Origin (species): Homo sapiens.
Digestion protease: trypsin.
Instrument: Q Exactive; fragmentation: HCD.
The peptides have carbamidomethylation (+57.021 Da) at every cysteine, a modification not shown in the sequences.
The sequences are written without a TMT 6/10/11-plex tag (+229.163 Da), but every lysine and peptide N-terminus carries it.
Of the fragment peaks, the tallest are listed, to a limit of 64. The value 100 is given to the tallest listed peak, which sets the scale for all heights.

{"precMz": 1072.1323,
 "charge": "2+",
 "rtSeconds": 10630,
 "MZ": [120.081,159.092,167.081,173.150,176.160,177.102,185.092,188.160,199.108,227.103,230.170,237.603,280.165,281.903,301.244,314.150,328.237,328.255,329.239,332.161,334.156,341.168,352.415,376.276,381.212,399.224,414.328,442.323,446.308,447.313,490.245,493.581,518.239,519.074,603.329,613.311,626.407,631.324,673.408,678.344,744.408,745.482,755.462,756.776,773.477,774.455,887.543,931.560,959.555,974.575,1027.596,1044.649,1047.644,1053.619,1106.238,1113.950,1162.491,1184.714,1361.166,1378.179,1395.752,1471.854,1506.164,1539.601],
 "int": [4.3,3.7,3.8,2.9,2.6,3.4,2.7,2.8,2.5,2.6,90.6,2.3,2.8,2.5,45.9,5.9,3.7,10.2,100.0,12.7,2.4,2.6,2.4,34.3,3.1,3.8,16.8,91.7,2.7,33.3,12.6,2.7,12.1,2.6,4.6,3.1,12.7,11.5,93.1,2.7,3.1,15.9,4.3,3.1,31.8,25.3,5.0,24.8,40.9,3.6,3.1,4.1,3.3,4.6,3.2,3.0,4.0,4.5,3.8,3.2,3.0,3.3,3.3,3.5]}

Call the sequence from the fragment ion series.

The precursor appears at m/z 1072.1323 with charge 2+; its neutral mass is 2142.250 Da.

y series, read from the C-terminus, starting from water plus a proton (19.018):
y1 376.276: +357.258 = K(+229.16)
y2 447.313: +71.037 = A
y4 673.408: +226.095 = maybe E + P; order not shown
y5 774.455: +101.047 = T
y6 887.543: +113.088 = L/I
y7 974.575: +87.032 = S
y9 1184.714: +210.139 = maybe L/I + P; order not shown
MH+ exceeds the last y ion by 958.54, corresponding to unidentified residues

b series read N-terminus first; origin at a proton (1.007):
b1 329.239: +328.232 = V with the terminal +229.16
b2 442.323: +113.084 = L/I
b4 626.407: +184.084 = maybe P + S; order not shown
b5 773.477: +147.070 = F
b6 959.555: +186.078 = W

From these steps alone: VL[184.084]FW[210.139]SLT[226.095]AK. Mass does not tell L from I, so L stands for either.

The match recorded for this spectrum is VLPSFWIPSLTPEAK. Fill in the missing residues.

184.084 = PS (calculated 184.085)
210.139 = IP (calculated 210.137)
226.095 = PE (calculated 226.095)
The peptide's calculated mass is 2142.249 Da.

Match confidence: 99%
Annotated peaks:
imm. F	120.081
imm. W	159.092
internal PS-H2O	167.081
internal PS	185.092
internal TP	199.108
internal PE	227.103
intact tag	230.170
a1	301.244
internal PSF-H2O	314.150
b1	329.239
internal PSF	332.161
internal FW	334.156
y1	376.276
internal PSLT	399.224
a2	414.328
b2	442.323
y2	447.313
internal PSFW	518.239
b4	626.407
internal PSFWI	631.324
y4	673.408
a5	745.482
b5-H2O	755.462
b5	773.477
y5	774.455
y6	887.543
a6	931.560
b6	959.555
y7	974.575
y8-H2O	1053.619
y9	1184.714